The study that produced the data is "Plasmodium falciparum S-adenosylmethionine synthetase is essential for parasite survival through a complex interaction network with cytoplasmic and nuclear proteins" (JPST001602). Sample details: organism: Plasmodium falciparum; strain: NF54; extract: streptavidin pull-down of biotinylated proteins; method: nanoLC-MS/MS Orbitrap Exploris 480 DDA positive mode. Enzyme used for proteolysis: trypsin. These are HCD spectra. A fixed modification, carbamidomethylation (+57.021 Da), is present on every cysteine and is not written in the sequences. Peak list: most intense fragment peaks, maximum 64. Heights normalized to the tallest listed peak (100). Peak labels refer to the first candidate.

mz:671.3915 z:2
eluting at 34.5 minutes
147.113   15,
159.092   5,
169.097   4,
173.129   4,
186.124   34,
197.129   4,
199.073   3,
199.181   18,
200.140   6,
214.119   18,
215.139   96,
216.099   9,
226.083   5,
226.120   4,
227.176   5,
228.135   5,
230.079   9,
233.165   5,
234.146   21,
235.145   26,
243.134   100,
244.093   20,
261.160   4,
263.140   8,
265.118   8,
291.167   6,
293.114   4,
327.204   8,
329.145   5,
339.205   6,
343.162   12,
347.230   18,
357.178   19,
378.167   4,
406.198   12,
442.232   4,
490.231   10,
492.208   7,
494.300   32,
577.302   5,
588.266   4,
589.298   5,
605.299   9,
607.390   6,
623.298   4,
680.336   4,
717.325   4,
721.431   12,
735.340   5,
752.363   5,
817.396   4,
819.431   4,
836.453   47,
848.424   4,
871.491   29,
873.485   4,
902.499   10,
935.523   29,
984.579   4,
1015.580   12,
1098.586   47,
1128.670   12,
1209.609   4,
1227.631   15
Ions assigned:
y1	147.113
y8	902.499
y9	1015.580
y10	1128.670
b2	214.119
b3	327.204
a2	186.124
Putative peptide: NVIIDNVNSLIK
Assignment confidence: very likely, 90%
Chemical formula: C59H104N16O19
Theoretical neutral mass: 1340.7664 Da
Mass error: +1.6 ppm
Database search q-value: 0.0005
Order not fixed by the main ion series: N1-V2, D5-I11
Probably mixed in: IEYVDNIFLSK (2+, m/z 670.86): y2 234.146, b2 243.134, y3 347.230, b3 406.198, y4 494.300, y6 721.431, y7 836.453, y8 935.523, y9 1098.586, y10 1227.631